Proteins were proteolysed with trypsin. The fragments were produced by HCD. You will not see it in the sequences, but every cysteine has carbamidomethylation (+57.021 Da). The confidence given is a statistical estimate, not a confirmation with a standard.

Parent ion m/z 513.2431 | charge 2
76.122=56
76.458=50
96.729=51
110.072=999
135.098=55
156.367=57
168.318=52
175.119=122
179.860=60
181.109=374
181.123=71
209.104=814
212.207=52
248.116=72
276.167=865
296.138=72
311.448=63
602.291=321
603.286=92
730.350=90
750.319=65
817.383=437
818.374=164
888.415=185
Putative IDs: {"HASQPGGDTR": "99%"}
PTMs: none | Calculated monoisotopic mass: 1024.4686 Da | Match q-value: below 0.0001 | Residues whose order the peaks leave open: P5-D8
Labelled peaks:
110.072 immonium H
175.119 y1
181.109 a2
209.104 b2
276.167 y2
296.138 b3
602.291 y6
730.350 y7
750.319 b8
817.383 y8
888.415 y9